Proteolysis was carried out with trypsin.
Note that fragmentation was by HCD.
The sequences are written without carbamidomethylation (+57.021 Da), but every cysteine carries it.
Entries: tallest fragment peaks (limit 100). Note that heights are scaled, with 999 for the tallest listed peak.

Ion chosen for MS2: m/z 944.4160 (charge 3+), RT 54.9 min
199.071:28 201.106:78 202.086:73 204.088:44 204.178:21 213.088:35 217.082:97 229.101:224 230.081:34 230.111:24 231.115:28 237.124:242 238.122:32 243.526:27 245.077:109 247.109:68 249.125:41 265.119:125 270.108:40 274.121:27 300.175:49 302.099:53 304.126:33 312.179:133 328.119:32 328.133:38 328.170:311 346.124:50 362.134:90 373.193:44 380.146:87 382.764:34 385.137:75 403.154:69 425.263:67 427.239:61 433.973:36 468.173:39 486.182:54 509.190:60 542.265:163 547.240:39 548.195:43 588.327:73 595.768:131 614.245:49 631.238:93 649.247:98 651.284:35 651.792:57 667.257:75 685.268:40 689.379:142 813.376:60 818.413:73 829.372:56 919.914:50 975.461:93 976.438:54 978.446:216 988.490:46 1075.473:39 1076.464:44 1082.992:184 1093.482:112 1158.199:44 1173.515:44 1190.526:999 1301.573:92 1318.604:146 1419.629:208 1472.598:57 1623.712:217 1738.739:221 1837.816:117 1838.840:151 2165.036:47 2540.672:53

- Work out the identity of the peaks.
    312.179 y2
  425.263 y3
  588.327 y4
  689.379 y5
  818.413 y6
  978.446 y7
  547.240 y8++
  1190.526 y9
  595.768 y9++
  1318.604 y10
  1419.629 y11
  1623.712 y13
  1837.816 y15
  1082.992 y18++
  265.119 b2
  380.146 b3
  509.190 b4
  667.257 b6
  1093.482 b10
  1738.739 b16
  1076.464 y8-NH3
  1173.515 y9-NH3
  1301.573 y10-NH3
  651.284 y10-NH3++
  247.109 b2-H2O
  362.134 b3-H2O
  548.195 b5-H2O
  649.247 b6-H2O
  1075.473 b10-H2O
  237.124 a2
  199.071 int TD-H2O
  201.106 int PM-CO
  213.088 int PD
  217.082 int TD
  229.101 int PM
  231.115 int MV
  245.077 int DE
  249.125 int FT
  302.099 int DEG
  328.170 int PMV
  346.124 int TDE
  427.239 int PMVV
  542.265 int PMVVD

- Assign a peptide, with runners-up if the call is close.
  YTDEGTPMVVDGFTQPDCETYLHR (99%)

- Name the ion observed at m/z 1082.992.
  m/z 1082.992 is labelled y18++, which refers to the last 18 residues (PMVVDGFTQPDCETYLHR), charge 2+.

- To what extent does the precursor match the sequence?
  Calc. m/z 944.4144, error +1.7 ppm.

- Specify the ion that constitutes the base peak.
  The signal at m/z 1190.526 is annotated y9: the last 9 residues (PDCETYLHR), charge 1+.